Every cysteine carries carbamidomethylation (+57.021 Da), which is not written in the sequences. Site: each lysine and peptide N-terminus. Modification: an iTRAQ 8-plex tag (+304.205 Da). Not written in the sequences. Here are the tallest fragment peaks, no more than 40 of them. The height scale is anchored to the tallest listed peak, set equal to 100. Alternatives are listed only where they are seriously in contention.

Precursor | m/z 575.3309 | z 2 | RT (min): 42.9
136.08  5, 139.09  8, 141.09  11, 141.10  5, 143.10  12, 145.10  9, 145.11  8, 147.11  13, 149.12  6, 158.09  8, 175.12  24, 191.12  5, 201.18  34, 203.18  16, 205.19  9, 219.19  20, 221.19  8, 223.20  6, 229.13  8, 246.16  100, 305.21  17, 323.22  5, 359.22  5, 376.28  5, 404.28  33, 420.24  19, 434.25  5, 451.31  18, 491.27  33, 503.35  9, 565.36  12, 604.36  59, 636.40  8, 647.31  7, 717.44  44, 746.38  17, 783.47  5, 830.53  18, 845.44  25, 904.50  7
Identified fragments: {"246.16": "y(2)+", "404.28": "b(1)+", "175.12": "y(1)+", "746.38": "y(7)+", "503.35": "b(2)+", "158.09": "y(1)-NH3+", "229.13": "y(2)-NH3+", "647.31": "y(6)+", "904.50": "b(6)+", "376.28": "a(1)+"}
Call: VVSQADAR - very strong
Modified residues: only the fixed ones
Calculated mass: 1148.6456 Da
Precursor mass error: +1.4 ppm
Explained intensity: 33%
Bond coverage: 4 of 7
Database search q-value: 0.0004
Protein match: Phycocyanin beta subunit (cpcB1, B0JHB5)
Location: 8-15
Observed mass: 1148.647 Da

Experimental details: Species of origin: Microcystis aeruginosa. Cells ground in liquid nitrogen, TCA/acetone precipitation, SDT lysis, FASP trypsin digestion, 8-plex iTRAQ labelling, pooled, SCX fractionation into 15 fractions, C18 nanoLC-MS/MS (60 min) on Q Exactive, positive mode, top-10 HCD. Sample details: strain: FACHB-905; material: cells; medium: BG-11 with varied phosphorus; time: 7 days; mixed conditions: phosphorus 5.4 mg/L (2 replicates), 0.054 mg/L (3 replicates), 0 mg/L (3 replicates); fraction: SCX fraction 5. Digestion protease: trypsin. Acquired on Q Exactive HF with HCD.